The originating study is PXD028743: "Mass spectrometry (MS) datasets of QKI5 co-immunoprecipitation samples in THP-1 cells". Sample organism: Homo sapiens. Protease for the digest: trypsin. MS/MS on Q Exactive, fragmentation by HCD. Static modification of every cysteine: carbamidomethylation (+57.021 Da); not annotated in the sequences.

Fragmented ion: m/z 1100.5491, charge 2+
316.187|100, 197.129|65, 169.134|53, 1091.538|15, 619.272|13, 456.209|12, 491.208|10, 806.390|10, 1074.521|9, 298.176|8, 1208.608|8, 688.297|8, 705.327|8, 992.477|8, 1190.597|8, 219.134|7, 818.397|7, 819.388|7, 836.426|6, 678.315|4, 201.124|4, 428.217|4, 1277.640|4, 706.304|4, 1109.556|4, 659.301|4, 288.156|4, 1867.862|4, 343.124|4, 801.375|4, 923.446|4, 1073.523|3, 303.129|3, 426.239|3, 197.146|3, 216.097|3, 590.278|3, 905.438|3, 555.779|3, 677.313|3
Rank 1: QSSGLYSLSSVVSVTSSSQPVT
Conf.: 0.90
Other possibilities: n/a
Modified residues: none; Molecular formula: C93H154N24O37; Monoisotopic mass: 2199.0907 Da; Backbone bonds with an ion: 10 of 21; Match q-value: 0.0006; Observed mass: 2199.084 Da; Cleavage: one end was not made by the enzyme
What each peak is: 316.187 = y3, 197.129 = PV internal, 169.134 = PV-CO internal, 1091.538 = y11, 619.272 = b6-NH3, 456.209 = b5-NH3, 806.390 = y8, 1074.521 = y11-NH3, 298.176 = y3-H2O, 1208.608 = b12, 705.327 = y7, 992.477 = y10, 1190.597 = b12-H2O, 219.134 = y2, 818.397 = b8-H2O, 819.388 = b8-NH3, 836.426 = b8, 201.124 = y2-H2O, 1277.640 = y13, 706.304 = b7-NH3, 1109.556 = b11, 288.156 = SLS internal, 1867.862 = b19-NH3, 343.124 = b4-NH3, 923.446 = b9, 303.129 = b3, 426.239 = y4-H2O, 216.097 = b2, 905.438 = b9-H2O